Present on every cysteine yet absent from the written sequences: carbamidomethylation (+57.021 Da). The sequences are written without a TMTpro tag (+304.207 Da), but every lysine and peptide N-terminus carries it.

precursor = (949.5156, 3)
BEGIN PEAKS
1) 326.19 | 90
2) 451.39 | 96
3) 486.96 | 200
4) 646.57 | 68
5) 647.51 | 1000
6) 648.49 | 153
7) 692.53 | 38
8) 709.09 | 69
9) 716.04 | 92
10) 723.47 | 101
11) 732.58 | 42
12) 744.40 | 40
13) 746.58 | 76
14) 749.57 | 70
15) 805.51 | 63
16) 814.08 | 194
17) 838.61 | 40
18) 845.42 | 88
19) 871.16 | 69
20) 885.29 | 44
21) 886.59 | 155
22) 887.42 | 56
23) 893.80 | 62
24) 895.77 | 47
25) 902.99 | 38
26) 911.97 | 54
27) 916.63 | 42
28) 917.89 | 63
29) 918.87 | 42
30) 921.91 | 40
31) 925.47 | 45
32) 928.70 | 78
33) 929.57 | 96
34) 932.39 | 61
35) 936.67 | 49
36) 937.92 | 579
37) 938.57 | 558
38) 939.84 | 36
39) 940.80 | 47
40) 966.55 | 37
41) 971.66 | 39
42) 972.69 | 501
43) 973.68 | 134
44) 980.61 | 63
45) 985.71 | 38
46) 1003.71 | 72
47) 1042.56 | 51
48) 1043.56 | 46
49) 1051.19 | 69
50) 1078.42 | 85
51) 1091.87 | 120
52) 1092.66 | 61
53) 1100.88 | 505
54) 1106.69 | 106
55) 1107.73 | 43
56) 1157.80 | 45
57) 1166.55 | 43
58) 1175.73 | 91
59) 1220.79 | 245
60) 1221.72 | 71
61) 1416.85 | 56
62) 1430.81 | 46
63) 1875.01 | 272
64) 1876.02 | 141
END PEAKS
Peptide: TLTLNCVNPENENAPEVPVK
Reliability: 0.90
Formula: C111[13C]14H206N28[15N]4O40S
Error: +3.8 ppm
Intensity explained: 61%
Bonds covered: 7 of 19
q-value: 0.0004
Taxon: Homo sapiens
Identified fragments: 451.39 -> y1; 647.51 -> y3; 746.58 -> y4; 972.69 -> y6; 486.96 -> y6++; 1157.80 -> y8; 814.08 -> y12++; 871.16 -> y13++; 1106.69 -> b7; 1220.79 -> b8; 845.42 -> b12++; 1875.01 -> b14; 937.92 -> b14++; 1051.19 -> b16++; 1100.88 -> b17++; 1091.87 -> b17-H2O++; 648.49 -> y3 13C; 973.68 -> y6 13C; 1107.73 -> b7 13C; 1221.72 -> b8 13C; 1876.02 -> b14 13C

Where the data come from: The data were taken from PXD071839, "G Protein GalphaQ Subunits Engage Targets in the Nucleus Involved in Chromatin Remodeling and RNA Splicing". The sample was obtained from Homo sapiens. Experimental condition: strain: HEK293A; material: cells; extract: streptavidin pulldown of biotinylated proteins; multiplexed conditions: Galphaq(Q209L)-TurboID, Galphaq(wild type)-TurboID, TurboID-CaaX control. Protease for the digest: trypsin. Mass spectrometer Orbitrap Fusion, fragmentation CID. The fragment scans are low resolution (about ±0.5 m/z).